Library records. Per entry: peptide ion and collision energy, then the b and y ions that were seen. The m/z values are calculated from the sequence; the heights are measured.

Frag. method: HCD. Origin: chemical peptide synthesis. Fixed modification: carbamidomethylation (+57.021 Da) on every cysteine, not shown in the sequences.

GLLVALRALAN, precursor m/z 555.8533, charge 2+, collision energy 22
ion 171.1128: 15 "b2"
ion 284.1969: 70 "b3"
ion 317.1819: 6 "y3"
ion 383.2653: 29 "b4"
ion 388.2191: 6 "y4"
ion 414.2585: 5 "y8++"
ion 454.3024: 18 "b5"
ion 470.8005: 28 "y9++"
ion 527.3426: 4 "y10++"
ion 544.3202: 25 "y5"
ion 567.3865: 8 "b6"
ion 657.4042: 34 "y6"
ion 723.4875: 9 "b7"
ion 728.4413: 100 "y7"
ion 794.5247: 12 "b8"
ion 827.5098: 62 "y8"
ion 940.5938: 17 "y9"

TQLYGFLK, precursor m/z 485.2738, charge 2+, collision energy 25
ion 147.1128: 4 "y1"
ion 230.1135: 58 "b2"
ion 260.1969: 4 "y2"
ion 314.1787: 1 "y5++"
ion 343.1976: 9 "b3"
ion 407.2653: 2 "y3"
ion 434.7500: 2 "y7++"
ion 464.2867: 12 "y4"
ion 627.3501: 34 "y5"
ion 740.4341: 100 "y6"
ion 868.4927: 4 "y7"

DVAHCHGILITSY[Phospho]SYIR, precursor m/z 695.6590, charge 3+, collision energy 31
ion 175.1190: 20 "y1"
ion 215.1026: 7 "b2"
ion 360.6477: 5 "b6++"
ion 389.1585: 49 "b7++"
ion 445.7005: 69 "b8++"
ion 485.2075: 16 "y7++"
ion 502.2426: 53 "b9++"
ion 538.2984: 13 "y4"
ion 558.7845: 7 "b10++"
ion 777.3097: 21 "b7"
ion 781.3280: 24 "y5"
ion 868.3600: 55 "y6"
ion 890.3937: 31 "b8"
ion 969.4077: 100 "y7"
ion 1003.4778: 20 "b9"
ion 1082.4918: 35 "y8"
ion 1116.5619: 7 "b10"
ion 1195.5759: 26 "y9"

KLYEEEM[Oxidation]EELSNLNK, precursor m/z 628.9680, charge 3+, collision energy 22
ion 147.1128: 10 "y1"
ion 242.1863: 11 "b2"
ion 261.1557: 21 "y2"
ion 288.1610: 1 "y5++"
ion 344.7030: 10 "y6++"
ion 374.2398: 10 "y3"
ion 396.6924: 4 "b6++"
ion 405.2496: 20 "b3"
ion 409.2243: 2 "y7++"
ion 470.2101: 21 "b7++"
ion 473.7456: 2 "y8++"
ion 488.2827: 20 "y4"
ion 534.2922: 15 "b4"
ion 534.7313: 26 "b8++"
ion 547.2634: 14 "y9++"
ion 575.3148: 100 "y5"
ion 599.2526: 44 "b9++"
ion 611.7846: 4 "y10++"
ion 655.7947: 13 "b10++"
ion 663.3348: 18 "b5"
ion 676.3059: 2 "y11++"
ion 688.3988: 86 "y6"
ion 699.3107: 6 "b11++"
ion 740.8272: 2 "y12++"
ion 756.3322: 2 "b12++"
ion 792.3774: 32 "b6"
ion 812.8742: 7 "b13++"
ion 817.4414: 30 "y7"
ion 822.3589: 2 "y13++"
ion 869.8956: 2 "b14++"
ion 939.4128: 19 "b7"
ion 946.4840: 26 "y8"
ion 1068.4554: 17 "b8"
ion 1093.5194: 1 "y9"
ion 1197.4980: 21 "b9"
ion 1310.5820: 2 "b10"

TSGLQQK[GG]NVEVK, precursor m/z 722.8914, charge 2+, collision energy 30
ion 147.1128: 68 "y1"
ion 189.0870: 23 "b2"
ion 246.1084: 67 "b3"
ion 246.1812: 88 "y2"
ion 359.1925: 33 "b4"
ion 375.2238: 50 "y3"
ion 474.2922: 24 "y4"
ion 479.7694: 4 "y7++"
ion 487.2511: 22 "b5"
ion 535.7831: 20 "b9++"
ion 543.7988: 22 "y8++"
ion 588.3351: 70 "y5"
ion 600.3408: 33 "y9++"
ion 615.3097: 17 "b6"
ion 628.8515: 73 "y10++"
ion 649.8386: 4 "b11++"
ion 672.3675: 48 "y11++"
ion 830.4730: 85 "y6"
ion 857.4476: 19 "b7"
ion 958.5316: 100 "y7"
ion 971.4905: 8 "b8"
ion 1070.5588: 29 "b9"
ion 1086.5902: 83 "y8"
ion 1199.6014: 21 "b10"
ion 1256.6957: 18 "y10"
ion 1298.6699: 9 "b11"
ion 1343.7278: 2 "y11"

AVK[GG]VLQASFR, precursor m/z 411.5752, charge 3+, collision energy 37
ion 171.1128: 15 "b2"
ion 175.1190: 47 "y1"
ion 205.1133: 1 "y3++"
ion 207.1290: 2 "b3++"
ion 322.1874: 19 "y2"
ion 409.2194: 56 "y3"
ion 413.2507: 32 "b3"
ion 480.2565: 100 "y4"
ion 512.3191: 16 "b4"
ion 608.3151: 48 "y5"
ion 625.4032: 4 "b5"
ion 721.3992: 33 "y6"
ion 820.4676: 12 "y7"

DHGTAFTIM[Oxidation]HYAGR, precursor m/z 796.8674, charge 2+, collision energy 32
ion 175.1190: 8 "y1"
ion 232.1404: 5 "y2"
ion 253.0931: 100 "b2"
ion 303.1775: 10 "y3"
ion 310.1146: 29 "b3"
ion 411.1623: 12 "b4"
ion 466.2408: 7 "y4"
ion 482.1994: 13 "b5"
ion 603.2997: 12 "y5"
ion 629.2678: 13 "b6"
ion 670.8244: 8 "y12++"
ion 739.3539: 21 "y13++"
ion 750.3351: 12 "y6"
ion 863.4193: 8 "y7"
ion 964.4669: 15 "y8"
ion 1111.5353: 20 "y9"
ion 1182.5724: 21 "y10"
ion 1283.6201: 8 "y11"
ion 1340.6416: 26 "y12"

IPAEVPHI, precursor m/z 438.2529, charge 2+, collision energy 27
ion 211.1441: 3 "b2"
ion 269.1608: 2 "y2"
ion 366.2136: 18 "y3"
ion 372.7056: 3 "b7++"
ion 381.7109: 100 "y7++"
ion 465.2820: 2 "y4"
ion 594.3246: 6 "y5"
ion 665.3617: 15 "y6"
ion 762.4145: 13 "y7"

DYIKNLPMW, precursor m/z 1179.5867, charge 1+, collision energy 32
ion 279.0975: 83 "b2"
ion 336.1376: 12 "y2"
ion 392.1816: 36 "b3"
ion 433.1904: 34 "y3"
ion 546.2745: 18 "y4"
ion 634.3195: 100 "b5"
ion 747.4036: 64 "b6"
ion 788.4124: 18 "y6"

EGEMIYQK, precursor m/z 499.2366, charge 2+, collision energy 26
ion 147.1128: 40 "y1"
ion 187.0713: 5 "b2"
ion 275.1714: 13 "y2"
ion 316.1139: 7 "b3"
ion 341.6833: 5 "y5++"
ion 438.2347: 100 "y3"
ion 551.3188: 53 "y4"
ion 682.3593: 34 "y5"
ion 811.4019: 10 "y6"
ion 851.3604: 2 "b7"
ion 868.4233: 6 "y7"